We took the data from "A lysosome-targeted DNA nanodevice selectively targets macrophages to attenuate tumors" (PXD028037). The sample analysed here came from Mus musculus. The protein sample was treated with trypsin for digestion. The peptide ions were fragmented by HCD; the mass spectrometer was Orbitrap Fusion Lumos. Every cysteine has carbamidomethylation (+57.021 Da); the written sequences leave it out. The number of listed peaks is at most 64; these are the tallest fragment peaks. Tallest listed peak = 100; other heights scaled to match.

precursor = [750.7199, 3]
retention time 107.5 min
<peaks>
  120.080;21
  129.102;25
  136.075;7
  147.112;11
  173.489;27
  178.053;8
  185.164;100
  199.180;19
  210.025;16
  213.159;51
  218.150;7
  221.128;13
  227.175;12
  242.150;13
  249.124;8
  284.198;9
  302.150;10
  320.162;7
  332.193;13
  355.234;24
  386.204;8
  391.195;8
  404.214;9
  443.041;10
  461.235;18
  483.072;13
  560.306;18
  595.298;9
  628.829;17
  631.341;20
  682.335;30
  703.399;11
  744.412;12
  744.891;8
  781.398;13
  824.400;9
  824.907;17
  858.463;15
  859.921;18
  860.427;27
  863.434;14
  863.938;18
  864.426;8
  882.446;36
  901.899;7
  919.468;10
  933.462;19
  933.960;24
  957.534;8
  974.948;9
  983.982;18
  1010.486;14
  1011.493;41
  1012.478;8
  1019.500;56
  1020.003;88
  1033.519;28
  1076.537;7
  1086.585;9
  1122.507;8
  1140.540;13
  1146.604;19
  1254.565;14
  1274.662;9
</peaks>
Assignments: 147.112 -> y1 +K, 218.150 -> y2 +A, 332.193 -> y3 +N, 461.235 -> y4 +E, 560.306 -> y5 +V, 631.341 -> y6 +A, 744.412 -> y7 +L, 858.463 -> y8 +N, 957.534 -> y9 +V, 1086.585 -> y10 +E, 824.400 -> y15^2, 859.921 -> y16^2 +A, 933.462 -> y17^2 +F, 983.982 -> y18^2 +T, 1019.500 -> y19^2 +A, 213.159 -> b2 +VI, 284.198 -> b3 +A, 129.102 -> y1-18, 1010.486 -> y19-18^2, 185.164 -> a2, 302.150 -> internal-ATF-18, 320.162 -> internal-ATF, 391.195 -> internal-ATFA, 120.080 -> imm F, 824.907 -> y15^2 iso1, 860.427 -> y16^2 iso1, 933.960 -> y17^2 iso1, 1020.003 -> y19^2 iso1
Plausible peptides: {"VIATFACSGEKEVNLAVENAK": "99%"}
Chemical formula: C97H160N26O33S | Error: +0.7 ppm | Explained intensity: 55% | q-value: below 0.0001 | From protein: 4-trimethylaminobutyraldehyde dehydrogenase (Aldh9a1, Q9JLJ2) | Taxon: Mus musculus | Measured neutral mass: 2249.138 Da